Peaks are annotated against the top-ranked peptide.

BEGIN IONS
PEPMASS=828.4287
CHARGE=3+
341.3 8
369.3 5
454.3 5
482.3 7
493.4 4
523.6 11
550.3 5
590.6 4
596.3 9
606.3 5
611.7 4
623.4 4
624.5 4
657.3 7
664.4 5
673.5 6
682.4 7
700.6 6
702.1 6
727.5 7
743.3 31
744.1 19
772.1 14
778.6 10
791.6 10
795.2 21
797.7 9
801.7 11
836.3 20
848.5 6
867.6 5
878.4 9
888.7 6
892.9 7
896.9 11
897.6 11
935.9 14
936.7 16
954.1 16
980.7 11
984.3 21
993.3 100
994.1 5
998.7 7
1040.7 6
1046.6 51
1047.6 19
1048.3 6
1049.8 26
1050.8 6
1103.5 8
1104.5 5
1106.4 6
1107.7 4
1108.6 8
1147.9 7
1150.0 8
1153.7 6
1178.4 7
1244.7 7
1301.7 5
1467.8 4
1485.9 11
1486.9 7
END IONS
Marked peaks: {"369.3": "b4-NH3", "482.3": "b5-NH3", "493.4": "y5", "596.3": "b6-NH3", "606.3": "y6", "682.4": "b7-H2O", "700.6": "b7", "743.3": "y16++", "791.6": "y8", "836.3": "y17++", "878.4": "y9", "892.9": "y18++", "935.9": "y19++", "980.7": "b9-H2O", "984.3": "y20-H2O++", "993.3": "y20++", "998.7": "b9", "1040.7": "y21-H2O++", "1046.6": "y11", "1047.6": "y11 isotope", "1049.8": "y21++", "1106.4": "y22++", "1150.0": "y23++", "1178.4": "y24++", "1244.7": "y13", "1301.7": "y14", "1467.8": "y16-H2O", "1485.9": "y16", "1486.9": "y16 isotope"}
Assignment: QGSLINSLK(+57.02)PSGPTPASGQLSSGDK
P(correct): 90%
Mods: carbamidomethylation on K9
Molecular formula: C104H175N31O39
Theoretical neutral mass: 2482.2663 Da
Precursor error: -0.8 ppm
Intensity explained: 60%
Backbone bonds with an ion: 16 of 24
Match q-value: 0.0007
Species: Homo sapiens
Order not shown by the fragments: P10-S11, P13-T14, P15-A16, G18-Q19, S21-K25

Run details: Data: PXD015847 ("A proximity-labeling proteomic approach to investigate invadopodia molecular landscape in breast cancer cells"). Species sampled: Homo sapiens. The proteins had been digested by trypsin. Measurements were performed with LTQ Orbitrap Velos as the instrument. The fragment scans are low resolution (about ±0.5 m/z).